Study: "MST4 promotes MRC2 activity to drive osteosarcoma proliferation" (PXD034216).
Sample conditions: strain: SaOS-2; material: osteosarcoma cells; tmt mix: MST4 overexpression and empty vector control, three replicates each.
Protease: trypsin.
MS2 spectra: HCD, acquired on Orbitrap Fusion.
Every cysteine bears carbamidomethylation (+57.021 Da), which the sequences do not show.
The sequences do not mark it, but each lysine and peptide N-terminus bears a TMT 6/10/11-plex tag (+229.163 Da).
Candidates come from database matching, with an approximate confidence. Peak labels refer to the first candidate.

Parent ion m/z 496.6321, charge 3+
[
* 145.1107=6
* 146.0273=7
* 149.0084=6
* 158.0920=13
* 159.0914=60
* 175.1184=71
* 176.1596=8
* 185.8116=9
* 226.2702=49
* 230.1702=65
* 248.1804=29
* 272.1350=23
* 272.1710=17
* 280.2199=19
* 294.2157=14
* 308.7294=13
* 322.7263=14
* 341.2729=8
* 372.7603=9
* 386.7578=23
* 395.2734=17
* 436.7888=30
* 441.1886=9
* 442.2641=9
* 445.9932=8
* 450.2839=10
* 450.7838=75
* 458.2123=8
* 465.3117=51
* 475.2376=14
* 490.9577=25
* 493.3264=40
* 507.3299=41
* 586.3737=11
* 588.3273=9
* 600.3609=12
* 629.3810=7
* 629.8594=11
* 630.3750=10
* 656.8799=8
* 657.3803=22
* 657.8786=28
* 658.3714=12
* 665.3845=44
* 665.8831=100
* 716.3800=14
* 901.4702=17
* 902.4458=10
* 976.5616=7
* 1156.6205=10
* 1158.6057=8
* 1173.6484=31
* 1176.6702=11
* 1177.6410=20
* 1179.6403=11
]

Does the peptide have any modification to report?
No.

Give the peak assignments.
158.0920 y1-17, 159.0914 imm W, 175.1184 y1, 230.1702 whole tag, 272.1350 y2-17, 294.2157 b1^2, 322.7263 b2^2, 386.7578 b3^2, 442.2641 b4-17^2, 450.7838 b4^2, 458.2123 y3-17, 475.2376 y3, 490.9577 parent-17^3, 507.3299 b5^2, 588.3273 y4, 600.3609 b6^2, 657.3803 b7^2, 657.8786 b7^2 isotope, 716.3800 y5, 901.4702 y7

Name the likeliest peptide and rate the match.
KGQQLWNR (confidence 99%)

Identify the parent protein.
Leukocyte receptor cluster member 8 (LENG8, Q96PV6), residues 217 to 224.